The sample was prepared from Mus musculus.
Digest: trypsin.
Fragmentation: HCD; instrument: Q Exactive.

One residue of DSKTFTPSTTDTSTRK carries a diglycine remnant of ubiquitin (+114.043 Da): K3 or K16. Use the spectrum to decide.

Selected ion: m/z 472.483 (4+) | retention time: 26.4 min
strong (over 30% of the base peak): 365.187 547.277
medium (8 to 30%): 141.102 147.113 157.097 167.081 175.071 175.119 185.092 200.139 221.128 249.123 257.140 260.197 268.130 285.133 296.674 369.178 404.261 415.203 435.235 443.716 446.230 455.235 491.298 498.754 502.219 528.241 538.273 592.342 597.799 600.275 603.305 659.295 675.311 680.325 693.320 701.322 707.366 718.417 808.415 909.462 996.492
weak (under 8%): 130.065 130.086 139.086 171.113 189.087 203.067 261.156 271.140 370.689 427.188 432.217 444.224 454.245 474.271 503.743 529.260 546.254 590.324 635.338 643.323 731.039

The site is K3: DSK(gg)TFTPSTTDTSTRK. y10+++ at 365.187, y10++ at 547.277 and y6 at 707.366 will fit K3 but will not fit K16.

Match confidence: near certain, 99%
Explained peaks: 130.086 -> y1-NH3, 147.113 -> y1, 157.097 -> int(PS-CO), 167.081 -> int(PS-H2O), 175.071 -> a2, 185.092 -> int(PS), 189.087 -> int(ST), 203.067 -> b2, 221.128 -> int(TF-CO), 249.123 -> int(TF), 296.674 -> y5++, 365.187 -> y10+++, 404.261 -> y3, 427.188 -> b3-H2O, 446.230 -> y8-H2O++, 455.235 -> y8++, 474.271 -> y4-NH3, 491.298 -> y4, 498.754 -> y9++, 528.241 -> b4-H2O, 538.273 -> y10-H2O++, 546.254 -> b4, 547.277 -> y10++, 592.342 -> y5, 597.799 -> y11++, 675.311 -> b5-H2O, 693.320 -> b5, 707.366 -> y6, 808.415 -> y7, 909.462 -> y8, 996.492 -> y9